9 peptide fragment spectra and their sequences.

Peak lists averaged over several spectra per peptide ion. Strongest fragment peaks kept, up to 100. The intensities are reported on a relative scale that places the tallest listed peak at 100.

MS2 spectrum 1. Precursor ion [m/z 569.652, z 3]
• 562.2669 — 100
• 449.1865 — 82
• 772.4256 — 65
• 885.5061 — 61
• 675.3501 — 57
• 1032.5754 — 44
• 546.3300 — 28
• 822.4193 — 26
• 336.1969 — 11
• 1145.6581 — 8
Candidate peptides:
1) VVHPIPEIFILGC[+57.0215]GR (99%)
Interpreted peaks:
562.2669,y5
449.1865,y4
772.4256,b7
885.5061,b8
675.3501,y6
1032.5754,b9
546.3300,b5
822.4193,y7
336.1969,b3
1145.6581,b10

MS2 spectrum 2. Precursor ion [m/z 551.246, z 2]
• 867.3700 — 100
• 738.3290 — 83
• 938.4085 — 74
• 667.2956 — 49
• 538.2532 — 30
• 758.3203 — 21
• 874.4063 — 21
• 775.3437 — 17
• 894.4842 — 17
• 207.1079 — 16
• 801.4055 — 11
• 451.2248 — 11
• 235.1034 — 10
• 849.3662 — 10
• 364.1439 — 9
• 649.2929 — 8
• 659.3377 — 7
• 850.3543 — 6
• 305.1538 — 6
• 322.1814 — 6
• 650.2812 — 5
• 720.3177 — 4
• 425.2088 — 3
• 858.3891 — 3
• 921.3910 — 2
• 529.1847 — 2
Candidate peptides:
1) YAEAESEFR (99%)
Interpreted peaks:
867.3700,y7
738.3290,y6
938.4085,y8
667.2956,y5
538.2532,y4
207.1079,a2
451.2248,y3
235.1034,b2
849.3662,y7-H2O
364.1439,b3
850.3543,y7-NH3
305.1538,y2-NH3
322.1814,y2
720.3177,y6-H2O
921.3910,y8-NH3

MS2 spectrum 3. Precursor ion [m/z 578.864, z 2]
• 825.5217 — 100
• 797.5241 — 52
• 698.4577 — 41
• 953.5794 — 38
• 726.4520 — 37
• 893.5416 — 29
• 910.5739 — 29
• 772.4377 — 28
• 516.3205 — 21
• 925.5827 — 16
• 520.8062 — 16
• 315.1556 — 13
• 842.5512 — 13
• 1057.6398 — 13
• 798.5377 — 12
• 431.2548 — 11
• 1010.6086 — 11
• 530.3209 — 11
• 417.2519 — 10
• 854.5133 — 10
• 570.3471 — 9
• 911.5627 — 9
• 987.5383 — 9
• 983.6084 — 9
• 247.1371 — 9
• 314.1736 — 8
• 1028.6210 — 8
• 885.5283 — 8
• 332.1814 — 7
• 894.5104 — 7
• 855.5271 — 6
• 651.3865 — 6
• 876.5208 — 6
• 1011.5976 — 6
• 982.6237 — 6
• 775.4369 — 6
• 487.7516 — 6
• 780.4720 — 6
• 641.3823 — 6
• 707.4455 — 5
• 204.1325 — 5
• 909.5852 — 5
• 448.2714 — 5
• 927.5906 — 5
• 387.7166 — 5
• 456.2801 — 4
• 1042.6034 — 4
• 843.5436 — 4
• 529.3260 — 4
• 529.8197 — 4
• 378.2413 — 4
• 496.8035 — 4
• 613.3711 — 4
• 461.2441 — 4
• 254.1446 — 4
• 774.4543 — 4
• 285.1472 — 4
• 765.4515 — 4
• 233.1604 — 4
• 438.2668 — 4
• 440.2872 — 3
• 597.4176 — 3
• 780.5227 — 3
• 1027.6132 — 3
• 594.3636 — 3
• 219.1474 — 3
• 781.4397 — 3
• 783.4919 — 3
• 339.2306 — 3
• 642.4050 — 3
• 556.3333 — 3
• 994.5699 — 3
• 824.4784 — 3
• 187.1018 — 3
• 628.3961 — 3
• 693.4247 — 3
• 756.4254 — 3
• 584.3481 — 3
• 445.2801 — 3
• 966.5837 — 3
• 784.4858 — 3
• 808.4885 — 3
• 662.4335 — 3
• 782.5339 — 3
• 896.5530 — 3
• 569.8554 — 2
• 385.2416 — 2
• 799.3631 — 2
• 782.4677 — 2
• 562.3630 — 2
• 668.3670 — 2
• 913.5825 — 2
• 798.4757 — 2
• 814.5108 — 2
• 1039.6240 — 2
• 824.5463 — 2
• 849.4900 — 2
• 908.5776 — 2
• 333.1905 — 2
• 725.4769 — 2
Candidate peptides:
1) VFIRPLVQGK (99%)
Interpreted peaks:
825.5217,b7
797.5241,a7
698.4577,a6
953.5794,b8
726.4520,b6
893.5416,y8-NH3
910.5739,y8
516.3205,b4
925.5827,a8
520.8062,y9-NH3++
315.1556,y3-NH3
1057.6398,y9
798.5377,a7 isotope
431.2548,y4
1010.6086,b9
417.2519,internal FIR
570.3471,p-NH3++
911.5627,y8 isotope
247.1371,b2
314.1736,y3-H2O
332.1814,y3
1011.5976,b9 isotope
780.4720,y7-NH3
641.3823,y6
204.1325,y2
529.3260,y9++
529.8197,y9++ isotope
496.8035,b9-H2O++
613.3711,b5
285.1472,internal VQG
438.2668,internal PLVQ
219.1474,a2
187.1018,y2-NH3
808.4885,b7-NH3
569.8554,p-H2O++
333.1905,y3 isotope

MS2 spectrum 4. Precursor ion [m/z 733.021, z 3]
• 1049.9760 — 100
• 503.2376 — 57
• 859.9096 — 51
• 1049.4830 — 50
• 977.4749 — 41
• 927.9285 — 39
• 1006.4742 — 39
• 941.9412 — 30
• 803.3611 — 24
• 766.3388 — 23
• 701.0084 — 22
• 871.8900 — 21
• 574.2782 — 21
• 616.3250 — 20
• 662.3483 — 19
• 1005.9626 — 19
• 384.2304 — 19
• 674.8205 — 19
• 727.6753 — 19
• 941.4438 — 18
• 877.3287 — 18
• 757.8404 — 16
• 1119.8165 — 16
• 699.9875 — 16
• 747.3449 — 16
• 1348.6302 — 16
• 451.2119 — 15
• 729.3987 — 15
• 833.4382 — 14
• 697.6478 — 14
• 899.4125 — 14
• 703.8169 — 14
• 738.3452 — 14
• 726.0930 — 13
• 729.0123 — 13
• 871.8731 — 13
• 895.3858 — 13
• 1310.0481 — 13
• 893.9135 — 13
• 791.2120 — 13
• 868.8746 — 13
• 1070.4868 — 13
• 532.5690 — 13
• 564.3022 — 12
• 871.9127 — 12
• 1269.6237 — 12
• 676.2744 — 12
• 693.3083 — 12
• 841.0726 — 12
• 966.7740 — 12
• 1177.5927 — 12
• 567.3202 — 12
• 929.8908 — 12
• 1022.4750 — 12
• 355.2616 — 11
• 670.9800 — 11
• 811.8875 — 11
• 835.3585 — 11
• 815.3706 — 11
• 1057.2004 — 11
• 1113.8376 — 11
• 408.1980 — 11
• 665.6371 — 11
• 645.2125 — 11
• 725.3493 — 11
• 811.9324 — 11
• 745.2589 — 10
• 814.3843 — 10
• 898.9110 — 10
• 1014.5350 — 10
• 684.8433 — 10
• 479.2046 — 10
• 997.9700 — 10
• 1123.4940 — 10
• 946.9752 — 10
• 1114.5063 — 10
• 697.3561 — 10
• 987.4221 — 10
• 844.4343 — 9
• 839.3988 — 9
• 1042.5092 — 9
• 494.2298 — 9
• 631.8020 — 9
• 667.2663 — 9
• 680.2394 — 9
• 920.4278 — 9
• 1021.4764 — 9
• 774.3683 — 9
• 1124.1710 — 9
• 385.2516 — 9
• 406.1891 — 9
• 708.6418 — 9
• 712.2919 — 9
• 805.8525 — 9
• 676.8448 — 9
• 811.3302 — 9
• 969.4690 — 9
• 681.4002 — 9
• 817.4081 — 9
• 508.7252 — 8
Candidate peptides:
1) VSEYLSLHTC[+57.0215]YDLLPDSGK (99%)
Interpreted peaks:
1049.9760,y18++ isotope
503.2376,y5
859.9096,y15++
1049.4830,y18++
1006.4742,y17++ isotope
941.9412,y16++ isotope
803.3611,y14++
574.2782,b5-H2O
616.3250,y6
1005.9626,y17++
941.4438,y16++
699.9875,y18+++
451.2119,a4
729.3987,y7
670.9800,y17+++
479.2046,b4
844.4343,y8
406.1891,y4

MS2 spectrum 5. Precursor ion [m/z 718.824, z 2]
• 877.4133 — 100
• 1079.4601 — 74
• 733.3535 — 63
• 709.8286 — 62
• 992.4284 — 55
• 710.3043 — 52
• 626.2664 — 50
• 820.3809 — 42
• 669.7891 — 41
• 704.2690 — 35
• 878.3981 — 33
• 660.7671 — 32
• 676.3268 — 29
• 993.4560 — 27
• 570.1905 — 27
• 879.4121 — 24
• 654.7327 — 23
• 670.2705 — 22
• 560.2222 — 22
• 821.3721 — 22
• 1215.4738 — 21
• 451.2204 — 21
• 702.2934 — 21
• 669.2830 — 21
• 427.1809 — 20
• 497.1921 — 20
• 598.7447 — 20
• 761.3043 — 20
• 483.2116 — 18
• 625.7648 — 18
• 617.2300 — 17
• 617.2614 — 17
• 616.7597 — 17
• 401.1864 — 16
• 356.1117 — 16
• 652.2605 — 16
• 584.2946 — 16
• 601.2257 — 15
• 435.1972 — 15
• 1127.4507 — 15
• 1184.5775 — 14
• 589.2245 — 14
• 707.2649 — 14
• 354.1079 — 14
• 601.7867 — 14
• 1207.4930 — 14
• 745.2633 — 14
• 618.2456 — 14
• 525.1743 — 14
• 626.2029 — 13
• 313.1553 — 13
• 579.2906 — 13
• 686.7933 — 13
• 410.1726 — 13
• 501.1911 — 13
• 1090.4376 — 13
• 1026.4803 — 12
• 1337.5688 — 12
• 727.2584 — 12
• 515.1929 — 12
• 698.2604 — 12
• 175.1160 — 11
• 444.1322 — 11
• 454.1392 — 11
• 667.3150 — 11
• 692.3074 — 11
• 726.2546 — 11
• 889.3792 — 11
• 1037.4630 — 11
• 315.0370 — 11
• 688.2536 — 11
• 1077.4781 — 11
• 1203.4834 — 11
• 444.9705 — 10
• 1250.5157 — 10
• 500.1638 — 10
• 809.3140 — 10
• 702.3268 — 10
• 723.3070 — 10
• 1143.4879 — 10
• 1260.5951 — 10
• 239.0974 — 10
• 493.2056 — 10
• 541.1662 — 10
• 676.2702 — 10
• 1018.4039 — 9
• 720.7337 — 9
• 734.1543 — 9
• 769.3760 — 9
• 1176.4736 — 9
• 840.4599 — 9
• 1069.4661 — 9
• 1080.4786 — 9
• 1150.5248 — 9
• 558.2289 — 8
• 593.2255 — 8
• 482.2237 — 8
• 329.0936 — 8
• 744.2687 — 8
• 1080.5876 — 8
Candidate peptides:
1) VSGNSDGSGPQFER (99%)
Interpreted peaks:
877.4133,y8
1079.4601,y10
733.3535,y6
709.8286,p-H2O++
992.4284,y9
710.3043,p-NH3++
820.3809,y7
704.2690,b8
660.7671,y13-NH3++
676.3268,y5
560.2222,b6
821.3721,y7 isotope
451.2204,y3
669.2830,y13++
427.1809,b5-H2O
761.3043,b9
625.7648,y12++
617.2614,b7
616.7597,y12-H2O++
579.2906,y4
1337.5688,y13
175.1160,y1
1250.5157,y12
676.2702,a8
1176.4736,y11-NH3
1080.4786,y10 isotope
744.2687,b9-NH3

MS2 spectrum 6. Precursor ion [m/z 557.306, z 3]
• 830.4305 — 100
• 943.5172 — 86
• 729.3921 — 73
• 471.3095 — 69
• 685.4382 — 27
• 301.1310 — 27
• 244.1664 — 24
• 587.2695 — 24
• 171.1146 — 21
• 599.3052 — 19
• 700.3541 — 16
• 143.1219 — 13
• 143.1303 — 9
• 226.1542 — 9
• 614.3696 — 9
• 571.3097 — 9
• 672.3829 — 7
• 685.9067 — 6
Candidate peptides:
1) YHIGQIDASTIPAKR (90%)
Interpreted peaks:
471.3095,y4
685.4382,y6
301.1310,b2
599.3052,b5

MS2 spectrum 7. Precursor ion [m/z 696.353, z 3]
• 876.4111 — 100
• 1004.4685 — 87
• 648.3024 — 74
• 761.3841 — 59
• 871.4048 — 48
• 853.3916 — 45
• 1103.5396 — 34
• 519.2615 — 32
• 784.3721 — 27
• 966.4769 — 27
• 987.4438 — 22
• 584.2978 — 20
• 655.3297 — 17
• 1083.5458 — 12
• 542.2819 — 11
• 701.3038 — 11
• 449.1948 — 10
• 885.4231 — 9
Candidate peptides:
1) VAVEGQAESIVQDIENMVR (99%)
Interpreted peaks:
876.4111,y7
1004.4685,y8
648.3024,y5
761.3841,y6
871.4048,b9
853.3916,b9-H2O
1103.5396,y9
519.2615,y4
784.3721,b8
966.4769,b10-H2O
987.4438,y8-NH3
584.2978,b6
655.3297,b7
1083.5458,b11

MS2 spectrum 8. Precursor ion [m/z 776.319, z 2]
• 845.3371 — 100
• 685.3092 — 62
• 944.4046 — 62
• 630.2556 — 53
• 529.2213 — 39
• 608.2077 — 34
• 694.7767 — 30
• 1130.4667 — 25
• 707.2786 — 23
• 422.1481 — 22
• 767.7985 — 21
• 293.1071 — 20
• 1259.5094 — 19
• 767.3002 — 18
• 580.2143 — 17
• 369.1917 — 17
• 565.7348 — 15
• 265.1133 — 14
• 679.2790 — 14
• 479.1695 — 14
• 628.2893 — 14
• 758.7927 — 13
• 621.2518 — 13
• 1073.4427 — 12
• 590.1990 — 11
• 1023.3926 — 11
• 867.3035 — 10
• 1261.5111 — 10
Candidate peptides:
1) YEEGEVC[+57.0215]GVC[+57.0215]GHR (99%)
Interpreted peaks:
845.3371,y7
685.3092,y6
944.4046,y8
630.2556,y11++
529.2213,y4
608.2077,b5
694.7767,y12++
1130.4667,y10
707.2786,b6
422.1481,b3
767.7985,p-NH3++
293.1071,b2
1259.5094,y11
767.3002,p-H2O++
580.2143,a5
369.1917,y3
565.7348,y10++
265.1133,a2
679.2790,a6
479.1695,b4
628.2893,y5
621.2518,y11-H2O++
1073.4427,y9
590.1990,b5-H2O
1023.3926,b9
867.3035,b7

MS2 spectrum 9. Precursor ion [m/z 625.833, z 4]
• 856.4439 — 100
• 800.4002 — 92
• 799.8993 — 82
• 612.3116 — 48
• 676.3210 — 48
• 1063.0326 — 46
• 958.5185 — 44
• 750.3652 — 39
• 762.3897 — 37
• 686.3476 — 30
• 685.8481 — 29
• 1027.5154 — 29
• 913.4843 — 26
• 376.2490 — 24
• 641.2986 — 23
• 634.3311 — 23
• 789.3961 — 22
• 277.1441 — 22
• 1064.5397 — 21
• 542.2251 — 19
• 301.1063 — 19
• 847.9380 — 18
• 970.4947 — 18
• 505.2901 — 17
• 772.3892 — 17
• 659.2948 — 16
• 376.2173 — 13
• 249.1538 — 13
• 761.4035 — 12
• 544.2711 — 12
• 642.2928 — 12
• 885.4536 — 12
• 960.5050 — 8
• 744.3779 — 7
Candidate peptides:
1) YLVANDLLVEFHQPVQEETKK (99%)
Interpreted peaks:
856.4439,y14++
800.4002,y13++ isotope
799.8993,y13++
612.3116,y10++
676.3210,b6
958.5185,y8
750.3652,y12++
762.3897,y6
686.3476,y11++ isotope
685.8481,y11++
1027.5154,y17++
376.2490,y3
634.3311,y5
789.3961,b7
542.2251,internal EFHQ
301.1063,internal AND
847.9380,y14-NH3++
970.4947,y16++
505.2901,y4
659.2948,b6-NH3
376.2173,b3
249.1538,a2
761.4035,a7
544.2711,b5-NH3
885.4536,b8-NH3
744.3779,y6-H2O

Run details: Organism: Zea mays. Fragmentation used: CID.